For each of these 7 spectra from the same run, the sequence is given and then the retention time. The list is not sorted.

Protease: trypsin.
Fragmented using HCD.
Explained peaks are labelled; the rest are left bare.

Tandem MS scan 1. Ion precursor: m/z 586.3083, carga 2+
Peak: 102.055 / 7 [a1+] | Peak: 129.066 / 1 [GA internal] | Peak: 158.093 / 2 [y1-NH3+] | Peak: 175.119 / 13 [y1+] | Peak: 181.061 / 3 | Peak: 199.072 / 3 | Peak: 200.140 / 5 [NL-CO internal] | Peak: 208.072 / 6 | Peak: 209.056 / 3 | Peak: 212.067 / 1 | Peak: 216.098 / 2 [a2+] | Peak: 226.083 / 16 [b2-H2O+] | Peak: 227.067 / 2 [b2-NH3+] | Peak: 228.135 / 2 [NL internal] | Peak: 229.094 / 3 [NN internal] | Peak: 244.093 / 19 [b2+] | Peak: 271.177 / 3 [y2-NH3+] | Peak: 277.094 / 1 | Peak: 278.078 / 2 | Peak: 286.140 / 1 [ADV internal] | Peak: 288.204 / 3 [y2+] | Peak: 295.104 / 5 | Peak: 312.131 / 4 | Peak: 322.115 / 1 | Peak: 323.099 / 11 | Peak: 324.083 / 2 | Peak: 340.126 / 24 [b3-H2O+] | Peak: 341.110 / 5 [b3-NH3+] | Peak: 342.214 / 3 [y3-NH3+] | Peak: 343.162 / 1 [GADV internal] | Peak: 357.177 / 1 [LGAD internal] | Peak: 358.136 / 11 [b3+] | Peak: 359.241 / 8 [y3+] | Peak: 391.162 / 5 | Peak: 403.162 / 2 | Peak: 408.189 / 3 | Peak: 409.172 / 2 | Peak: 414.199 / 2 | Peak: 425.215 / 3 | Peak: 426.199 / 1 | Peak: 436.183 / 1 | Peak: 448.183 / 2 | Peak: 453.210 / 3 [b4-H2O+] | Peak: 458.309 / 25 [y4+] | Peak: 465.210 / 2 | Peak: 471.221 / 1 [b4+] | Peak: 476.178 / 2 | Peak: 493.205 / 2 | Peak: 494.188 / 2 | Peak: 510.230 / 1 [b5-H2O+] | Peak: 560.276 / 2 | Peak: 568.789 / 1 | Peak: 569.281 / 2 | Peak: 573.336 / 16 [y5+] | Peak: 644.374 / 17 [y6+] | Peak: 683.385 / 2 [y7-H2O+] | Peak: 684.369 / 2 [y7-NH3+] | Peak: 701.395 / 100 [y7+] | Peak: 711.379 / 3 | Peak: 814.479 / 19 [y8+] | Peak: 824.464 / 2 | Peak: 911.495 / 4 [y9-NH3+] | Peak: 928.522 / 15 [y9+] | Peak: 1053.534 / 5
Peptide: ENNLGADVALR (0.99)
Elution time: 26.4 minutes

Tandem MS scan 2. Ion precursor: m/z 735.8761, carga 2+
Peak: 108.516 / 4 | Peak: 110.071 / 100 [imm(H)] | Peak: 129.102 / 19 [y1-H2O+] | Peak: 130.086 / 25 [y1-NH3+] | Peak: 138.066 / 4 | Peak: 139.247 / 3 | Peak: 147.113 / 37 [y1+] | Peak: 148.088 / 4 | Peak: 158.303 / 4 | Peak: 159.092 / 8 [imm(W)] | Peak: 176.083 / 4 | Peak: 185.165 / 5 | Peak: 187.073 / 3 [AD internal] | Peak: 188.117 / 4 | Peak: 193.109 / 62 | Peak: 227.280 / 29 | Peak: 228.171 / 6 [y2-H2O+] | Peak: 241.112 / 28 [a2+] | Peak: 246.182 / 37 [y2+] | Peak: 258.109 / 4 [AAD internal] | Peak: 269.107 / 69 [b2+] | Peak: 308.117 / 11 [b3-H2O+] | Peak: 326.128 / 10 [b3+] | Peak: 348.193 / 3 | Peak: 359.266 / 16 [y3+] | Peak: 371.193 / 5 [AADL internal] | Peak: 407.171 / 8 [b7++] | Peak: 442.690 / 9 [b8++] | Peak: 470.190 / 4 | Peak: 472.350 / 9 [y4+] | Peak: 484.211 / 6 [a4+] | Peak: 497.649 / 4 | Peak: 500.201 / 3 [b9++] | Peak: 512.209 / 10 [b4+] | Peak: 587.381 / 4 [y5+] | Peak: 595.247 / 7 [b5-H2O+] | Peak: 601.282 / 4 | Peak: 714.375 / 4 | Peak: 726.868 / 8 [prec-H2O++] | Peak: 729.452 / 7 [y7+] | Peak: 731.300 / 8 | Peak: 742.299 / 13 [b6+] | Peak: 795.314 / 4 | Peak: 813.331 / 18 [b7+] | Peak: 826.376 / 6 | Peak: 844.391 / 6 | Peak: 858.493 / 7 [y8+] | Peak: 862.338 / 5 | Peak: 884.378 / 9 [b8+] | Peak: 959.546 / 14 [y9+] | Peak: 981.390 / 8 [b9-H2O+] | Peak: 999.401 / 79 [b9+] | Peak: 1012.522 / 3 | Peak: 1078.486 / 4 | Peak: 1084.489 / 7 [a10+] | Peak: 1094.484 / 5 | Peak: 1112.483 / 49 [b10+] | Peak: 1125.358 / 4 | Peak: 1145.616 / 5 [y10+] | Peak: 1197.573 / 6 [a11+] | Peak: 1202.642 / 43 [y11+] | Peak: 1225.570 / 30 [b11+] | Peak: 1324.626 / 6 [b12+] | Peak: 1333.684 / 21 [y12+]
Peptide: HMGWTEAADLIVK (0.99)
Elution time: 46.5 minutes

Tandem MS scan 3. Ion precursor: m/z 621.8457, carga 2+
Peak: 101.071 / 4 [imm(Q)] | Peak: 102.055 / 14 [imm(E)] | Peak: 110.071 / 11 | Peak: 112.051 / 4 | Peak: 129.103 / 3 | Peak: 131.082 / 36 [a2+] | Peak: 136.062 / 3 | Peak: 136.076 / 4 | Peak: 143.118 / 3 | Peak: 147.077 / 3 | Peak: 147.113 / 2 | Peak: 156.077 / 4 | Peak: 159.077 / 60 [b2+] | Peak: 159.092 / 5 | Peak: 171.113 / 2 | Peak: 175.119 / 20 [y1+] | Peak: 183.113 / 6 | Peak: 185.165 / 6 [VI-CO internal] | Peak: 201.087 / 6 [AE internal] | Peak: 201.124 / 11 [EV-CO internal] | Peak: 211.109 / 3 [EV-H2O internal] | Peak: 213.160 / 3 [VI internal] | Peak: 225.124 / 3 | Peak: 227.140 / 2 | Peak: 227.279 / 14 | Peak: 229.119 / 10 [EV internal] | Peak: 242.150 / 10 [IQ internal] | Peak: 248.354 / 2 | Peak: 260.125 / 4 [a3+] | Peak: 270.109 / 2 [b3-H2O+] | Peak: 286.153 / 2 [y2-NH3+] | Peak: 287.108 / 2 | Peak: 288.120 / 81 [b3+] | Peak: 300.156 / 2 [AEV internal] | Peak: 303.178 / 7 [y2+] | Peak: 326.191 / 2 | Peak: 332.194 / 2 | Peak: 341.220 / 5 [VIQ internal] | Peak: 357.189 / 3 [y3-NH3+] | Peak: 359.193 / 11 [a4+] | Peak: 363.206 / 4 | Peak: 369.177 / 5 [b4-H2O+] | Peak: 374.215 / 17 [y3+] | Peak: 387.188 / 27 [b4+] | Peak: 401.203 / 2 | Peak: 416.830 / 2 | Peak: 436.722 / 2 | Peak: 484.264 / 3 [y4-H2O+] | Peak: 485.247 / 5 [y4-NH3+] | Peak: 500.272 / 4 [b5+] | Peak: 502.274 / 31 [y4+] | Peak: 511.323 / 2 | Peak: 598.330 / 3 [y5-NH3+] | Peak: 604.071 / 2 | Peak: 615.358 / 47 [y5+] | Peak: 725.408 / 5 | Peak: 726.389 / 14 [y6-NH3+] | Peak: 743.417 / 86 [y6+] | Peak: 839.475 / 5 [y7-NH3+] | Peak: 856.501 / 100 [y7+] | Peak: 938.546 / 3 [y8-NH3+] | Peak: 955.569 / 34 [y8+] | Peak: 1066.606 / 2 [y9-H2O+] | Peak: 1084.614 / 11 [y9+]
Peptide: SAEVIQIQAQR (0.99)
Elution time: 22.1 minutes

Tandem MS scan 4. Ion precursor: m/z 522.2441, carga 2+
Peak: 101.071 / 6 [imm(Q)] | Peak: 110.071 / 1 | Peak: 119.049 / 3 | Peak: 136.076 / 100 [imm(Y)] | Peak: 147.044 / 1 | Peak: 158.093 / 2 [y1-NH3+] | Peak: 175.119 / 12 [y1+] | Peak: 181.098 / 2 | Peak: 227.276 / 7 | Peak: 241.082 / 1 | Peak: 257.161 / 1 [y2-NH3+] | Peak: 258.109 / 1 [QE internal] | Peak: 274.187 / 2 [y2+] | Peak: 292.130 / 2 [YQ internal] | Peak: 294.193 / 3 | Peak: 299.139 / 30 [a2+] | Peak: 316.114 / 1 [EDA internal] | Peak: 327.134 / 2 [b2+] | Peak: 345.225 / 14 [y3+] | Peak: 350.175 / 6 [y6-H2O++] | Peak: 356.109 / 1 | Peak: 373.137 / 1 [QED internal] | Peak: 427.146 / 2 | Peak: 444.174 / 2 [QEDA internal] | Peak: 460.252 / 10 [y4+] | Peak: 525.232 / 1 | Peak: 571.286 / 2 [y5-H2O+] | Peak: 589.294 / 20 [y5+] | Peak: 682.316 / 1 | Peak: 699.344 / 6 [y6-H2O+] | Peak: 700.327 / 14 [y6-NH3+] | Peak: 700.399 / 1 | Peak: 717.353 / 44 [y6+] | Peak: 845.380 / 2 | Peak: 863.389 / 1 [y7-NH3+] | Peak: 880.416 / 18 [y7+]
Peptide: YYQEDAVR (0.99)
Elution time: 11.1 minutes

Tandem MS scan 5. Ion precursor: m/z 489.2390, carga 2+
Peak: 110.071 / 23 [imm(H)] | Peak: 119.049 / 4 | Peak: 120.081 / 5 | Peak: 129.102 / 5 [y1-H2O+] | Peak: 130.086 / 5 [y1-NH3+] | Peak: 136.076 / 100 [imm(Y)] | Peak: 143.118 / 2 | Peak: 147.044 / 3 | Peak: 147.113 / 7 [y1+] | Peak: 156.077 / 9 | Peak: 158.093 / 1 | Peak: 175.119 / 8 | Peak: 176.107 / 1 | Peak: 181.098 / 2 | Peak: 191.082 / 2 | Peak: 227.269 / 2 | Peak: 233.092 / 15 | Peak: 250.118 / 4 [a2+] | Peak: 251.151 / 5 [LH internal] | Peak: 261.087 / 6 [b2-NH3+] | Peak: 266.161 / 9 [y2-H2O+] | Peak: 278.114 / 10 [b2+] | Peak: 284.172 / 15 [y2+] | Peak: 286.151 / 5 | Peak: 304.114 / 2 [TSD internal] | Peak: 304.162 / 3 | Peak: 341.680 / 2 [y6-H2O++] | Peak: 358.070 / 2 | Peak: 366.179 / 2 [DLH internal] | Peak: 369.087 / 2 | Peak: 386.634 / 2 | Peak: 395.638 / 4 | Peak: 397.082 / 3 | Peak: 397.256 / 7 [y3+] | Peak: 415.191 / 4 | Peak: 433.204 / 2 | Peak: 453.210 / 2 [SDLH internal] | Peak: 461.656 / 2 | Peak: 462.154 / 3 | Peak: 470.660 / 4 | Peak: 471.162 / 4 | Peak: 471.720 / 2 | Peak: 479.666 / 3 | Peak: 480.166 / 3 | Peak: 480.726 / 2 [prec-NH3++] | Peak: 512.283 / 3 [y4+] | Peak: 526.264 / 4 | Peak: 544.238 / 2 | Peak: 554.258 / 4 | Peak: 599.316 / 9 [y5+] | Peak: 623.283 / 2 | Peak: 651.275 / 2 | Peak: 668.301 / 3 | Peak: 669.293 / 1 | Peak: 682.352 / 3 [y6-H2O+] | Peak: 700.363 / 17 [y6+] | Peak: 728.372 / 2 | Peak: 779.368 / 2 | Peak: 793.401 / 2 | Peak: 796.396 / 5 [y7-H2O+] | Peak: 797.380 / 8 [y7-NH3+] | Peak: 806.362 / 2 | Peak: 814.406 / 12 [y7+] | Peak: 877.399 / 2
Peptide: YNTSDLHK (0.99)
Elution time: 5.9 minutes

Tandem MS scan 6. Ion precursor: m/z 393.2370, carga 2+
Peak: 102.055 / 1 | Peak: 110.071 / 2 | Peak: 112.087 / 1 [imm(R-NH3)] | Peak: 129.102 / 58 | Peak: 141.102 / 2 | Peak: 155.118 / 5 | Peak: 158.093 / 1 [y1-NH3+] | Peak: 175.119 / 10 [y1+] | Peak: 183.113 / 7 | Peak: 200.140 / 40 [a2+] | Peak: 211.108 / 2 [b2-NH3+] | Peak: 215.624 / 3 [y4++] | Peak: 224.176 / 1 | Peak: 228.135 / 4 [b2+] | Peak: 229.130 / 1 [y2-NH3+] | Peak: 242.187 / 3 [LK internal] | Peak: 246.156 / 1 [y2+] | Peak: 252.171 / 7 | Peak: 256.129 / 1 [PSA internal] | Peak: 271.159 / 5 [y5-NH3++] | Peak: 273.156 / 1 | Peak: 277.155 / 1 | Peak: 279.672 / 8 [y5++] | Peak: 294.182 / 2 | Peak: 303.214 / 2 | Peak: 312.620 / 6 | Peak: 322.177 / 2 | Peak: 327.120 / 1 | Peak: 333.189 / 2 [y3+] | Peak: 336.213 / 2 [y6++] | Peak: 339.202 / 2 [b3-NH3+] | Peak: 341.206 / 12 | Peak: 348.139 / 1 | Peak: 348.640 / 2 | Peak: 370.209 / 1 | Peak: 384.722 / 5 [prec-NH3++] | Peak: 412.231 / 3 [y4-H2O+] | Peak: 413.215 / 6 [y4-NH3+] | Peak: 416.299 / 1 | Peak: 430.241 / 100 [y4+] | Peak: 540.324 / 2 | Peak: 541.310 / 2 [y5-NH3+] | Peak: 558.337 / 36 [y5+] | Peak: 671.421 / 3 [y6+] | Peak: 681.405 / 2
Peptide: NLKPSAR (0.99)
Elution time: 0.0 minutes

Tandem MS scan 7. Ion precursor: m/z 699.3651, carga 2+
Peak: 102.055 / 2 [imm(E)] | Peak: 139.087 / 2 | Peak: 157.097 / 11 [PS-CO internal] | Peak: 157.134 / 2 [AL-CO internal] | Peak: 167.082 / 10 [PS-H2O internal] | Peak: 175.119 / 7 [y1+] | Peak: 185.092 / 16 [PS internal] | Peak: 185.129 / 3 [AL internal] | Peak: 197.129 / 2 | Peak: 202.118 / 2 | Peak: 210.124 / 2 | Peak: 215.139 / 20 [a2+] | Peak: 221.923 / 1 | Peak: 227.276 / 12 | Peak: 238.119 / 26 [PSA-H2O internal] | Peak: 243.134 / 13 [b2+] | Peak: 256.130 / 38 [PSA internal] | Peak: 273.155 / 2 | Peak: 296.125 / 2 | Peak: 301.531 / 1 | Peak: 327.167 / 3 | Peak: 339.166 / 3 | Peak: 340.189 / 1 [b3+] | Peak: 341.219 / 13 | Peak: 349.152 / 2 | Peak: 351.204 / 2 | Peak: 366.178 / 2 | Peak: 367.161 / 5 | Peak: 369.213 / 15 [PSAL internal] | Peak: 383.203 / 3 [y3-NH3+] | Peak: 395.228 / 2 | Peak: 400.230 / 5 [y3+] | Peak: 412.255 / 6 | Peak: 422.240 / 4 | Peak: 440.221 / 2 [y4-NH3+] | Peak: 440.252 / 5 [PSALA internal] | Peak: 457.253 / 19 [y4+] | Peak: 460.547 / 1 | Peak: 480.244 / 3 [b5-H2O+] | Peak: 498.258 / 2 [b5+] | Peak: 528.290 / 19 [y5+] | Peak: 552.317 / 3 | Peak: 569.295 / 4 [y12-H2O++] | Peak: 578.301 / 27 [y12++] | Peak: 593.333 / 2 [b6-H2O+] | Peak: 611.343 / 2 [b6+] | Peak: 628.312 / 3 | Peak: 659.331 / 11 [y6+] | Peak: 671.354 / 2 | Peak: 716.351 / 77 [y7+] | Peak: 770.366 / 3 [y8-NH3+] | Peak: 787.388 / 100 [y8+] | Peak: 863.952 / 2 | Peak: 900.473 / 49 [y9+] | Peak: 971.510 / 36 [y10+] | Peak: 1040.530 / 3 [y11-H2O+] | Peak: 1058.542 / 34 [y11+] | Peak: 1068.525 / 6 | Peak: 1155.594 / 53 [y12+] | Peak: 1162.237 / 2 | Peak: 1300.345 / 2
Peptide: LEPSALAGMAGPQR (0.99)
Elution time: 34.5 minutes